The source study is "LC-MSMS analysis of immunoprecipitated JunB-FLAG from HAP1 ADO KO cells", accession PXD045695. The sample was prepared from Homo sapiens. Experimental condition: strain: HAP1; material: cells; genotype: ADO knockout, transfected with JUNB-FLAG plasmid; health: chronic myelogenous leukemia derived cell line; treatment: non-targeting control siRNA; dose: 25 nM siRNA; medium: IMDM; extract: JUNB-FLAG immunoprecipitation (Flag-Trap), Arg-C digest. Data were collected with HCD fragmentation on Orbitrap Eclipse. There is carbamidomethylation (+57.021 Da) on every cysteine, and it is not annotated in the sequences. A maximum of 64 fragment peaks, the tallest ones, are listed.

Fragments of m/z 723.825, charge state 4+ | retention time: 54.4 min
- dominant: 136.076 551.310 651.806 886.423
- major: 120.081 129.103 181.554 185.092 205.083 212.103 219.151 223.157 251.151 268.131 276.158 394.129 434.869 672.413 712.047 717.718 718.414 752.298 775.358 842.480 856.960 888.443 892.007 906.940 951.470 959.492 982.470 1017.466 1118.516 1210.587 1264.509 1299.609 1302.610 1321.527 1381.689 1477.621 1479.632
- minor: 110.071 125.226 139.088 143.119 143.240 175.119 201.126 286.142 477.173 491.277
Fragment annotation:
  175.119 y1 +R
  551.310 y5
  276.158 y5^2
  886.423 y8 +YGD
  1017.466 y9 +M
  1118.516 y10 +T
  1302.610 y12 +PS
  651.806 y12^2
  434.869 y12^3
  394.129 b3 +YDD
  1264.509 b11
  1321.527 b12 +G
  1477.621 b14 +VG
  268.131 PST-H2O internal
  286.142 PST internal
  110.071 immonium H
  136.076 immonium Y
Candidates:
#1 YDDLPHYGGMDGVGIPSTMYGDPHAAR [90%]
PTMs: none; Formula: C126H182N34O41S2; Bonds covered: 10 of 26; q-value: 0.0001; Protein match: Homeobox protein Meis1 (MEIS1, O00470); Position in protein: 5-31; Precursor neutral mass: 2891.271 Da; Residues whose order the peaks leave open: Y1-D3, L4-D11, V13-G14, P16-S17, Y20-D22, P23-A26